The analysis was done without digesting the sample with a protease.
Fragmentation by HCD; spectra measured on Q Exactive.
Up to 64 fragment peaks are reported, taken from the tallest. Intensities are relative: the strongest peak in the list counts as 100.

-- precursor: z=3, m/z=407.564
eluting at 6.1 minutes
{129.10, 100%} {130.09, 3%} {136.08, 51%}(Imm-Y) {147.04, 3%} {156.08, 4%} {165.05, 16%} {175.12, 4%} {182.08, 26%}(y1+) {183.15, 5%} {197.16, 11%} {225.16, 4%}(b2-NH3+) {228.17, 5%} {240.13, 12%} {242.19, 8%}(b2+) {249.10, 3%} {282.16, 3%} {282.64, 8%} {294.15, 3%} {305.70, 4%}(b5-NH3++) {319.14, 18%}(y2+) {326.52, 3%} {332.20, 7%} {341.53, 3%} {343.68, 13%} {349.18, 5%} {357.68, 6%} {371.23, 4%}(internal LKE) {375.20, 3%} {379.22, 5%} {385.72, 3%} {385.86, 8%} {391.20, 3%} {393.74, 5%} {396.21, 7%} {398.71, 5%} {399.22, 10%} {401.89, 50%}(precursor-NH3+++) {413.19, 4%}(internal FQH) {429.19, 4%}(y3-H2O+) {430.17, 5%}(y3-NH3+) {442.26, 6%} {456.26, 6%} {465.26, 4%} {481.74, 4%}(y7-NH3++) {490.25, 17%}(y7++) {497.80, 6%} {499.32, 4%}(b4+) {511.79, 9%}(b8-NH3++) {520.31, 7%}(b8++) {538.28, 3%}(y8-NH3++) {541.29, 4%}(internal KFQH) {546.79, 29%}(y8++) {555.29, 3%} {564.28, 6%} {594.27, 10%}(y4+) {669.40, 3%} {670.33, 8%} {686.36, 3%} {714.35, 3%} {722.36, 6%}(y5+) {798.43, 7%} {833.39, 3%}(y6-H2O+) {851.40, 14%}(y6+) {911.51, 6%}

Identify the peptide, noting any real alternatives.
1. KLKEKFQHY, 0.99

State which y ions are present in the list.
y1, y2, y4, y5, y6, y7 and y8.

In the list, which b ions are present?
b2, b4 and b8.